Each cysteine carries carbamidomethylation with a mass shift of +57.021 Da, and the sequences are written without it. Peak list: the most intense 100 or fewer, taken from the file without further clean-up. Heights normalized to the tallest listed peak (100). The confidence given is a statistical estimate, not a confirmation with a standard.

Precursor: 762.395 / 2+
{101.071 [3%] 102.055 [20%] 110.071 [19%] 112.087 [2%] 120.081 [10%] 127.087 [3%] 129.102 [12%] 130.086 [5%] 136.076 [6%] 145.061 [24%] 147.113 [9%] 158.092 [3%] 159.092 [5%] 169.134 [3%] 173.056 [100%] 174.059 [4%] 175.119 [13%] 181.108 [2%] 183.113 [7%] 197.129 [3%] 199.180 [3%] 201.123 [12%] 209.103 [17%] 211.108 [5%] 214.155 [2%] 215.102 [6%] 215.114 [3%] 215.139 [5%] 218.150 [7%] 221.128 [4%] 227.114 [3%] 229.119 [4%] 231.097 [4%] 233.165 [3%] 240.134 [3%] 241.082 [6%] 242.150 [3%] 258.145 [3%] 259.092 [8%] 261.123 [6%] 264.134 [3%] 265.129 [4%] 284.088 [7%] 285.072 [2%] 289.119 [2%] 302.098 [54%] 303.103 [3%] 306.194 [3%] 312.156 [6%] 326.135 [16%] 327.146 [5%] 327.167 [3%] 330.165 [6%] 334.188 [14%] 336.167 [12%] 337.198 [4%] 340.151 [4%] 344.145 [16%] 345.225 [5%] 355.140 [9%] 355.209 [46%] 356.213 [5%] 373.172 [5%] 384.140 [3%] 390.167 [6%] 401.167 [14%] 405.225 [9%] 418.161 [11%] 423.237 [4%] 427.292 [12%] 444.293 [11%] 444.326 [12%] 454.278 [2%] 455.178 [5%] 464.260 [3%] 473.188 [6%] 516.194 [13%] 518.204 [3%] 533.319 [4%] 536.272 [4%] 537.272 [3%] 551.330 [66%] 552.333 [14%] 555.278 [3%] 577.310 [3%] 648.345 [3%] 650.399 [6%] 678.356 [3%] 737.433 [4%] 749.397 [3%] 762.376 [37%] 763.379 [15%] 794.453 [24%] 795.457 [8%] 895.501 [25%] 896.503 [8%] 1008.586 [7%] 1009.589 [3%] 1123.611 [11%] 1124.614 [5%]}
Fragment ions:
  102.055 Imm-E
  110.071 Imm-H
  129.102 y1-H2O
  130.086 y1-NH3
  145.061 a1
  147.113 y1
  169.134 int. VP-CO
  173.056 b1
  174.059 b1+i
  181.108 int. HA-CO
  197.129 int. VP
  201.123 y2-NH3
  209.103 int. HA
  211.108 int. EV-H2O
  215.102 int. VD
  215.139 int. LT
  218.150 y2
  229.119 int. EV
  284.088 b2-H2O
  302.098 b2
  303.103 b2+i
  312.156 int. DLT-H2O
  326.135 int. EVD-H2O
  330.165 int. DLT
  334.188 int. PVH
  337.198 y3-H2O
  344.145 int. EVD
  355.209 y3
  356.213 y3+i
  373.172 a3
  401.167 b3
  405.225 int. PVHA
  454.278 y4
  516.194 b4
  551.330 y5
  552.333 y5+i
  650.399 y6
  737.433 y7
  794.453 y8
  795.457 y8+i
  895.501 y9
  896.503 y9+i
  1008.586 y10
  1009.589 y10+i
  1123.611 y11
  1124.614 y11+i
Peptide call: (carb)-EEVDLTGSVPVHAK - 0.99
Elemental formula: C65H106N18O24
Calculated monoisotopic mass: 1522.7627 Da
Protein match: Leucine--tRNA ligase, mitochondrial (LARS2, Q15031)
Organism: Homo sapiens
Precursor neutral mass: 1522.775 Da

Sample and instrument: Material from Homo sapiens was analysed. Digest: trypsin. Fragmentation | HCD.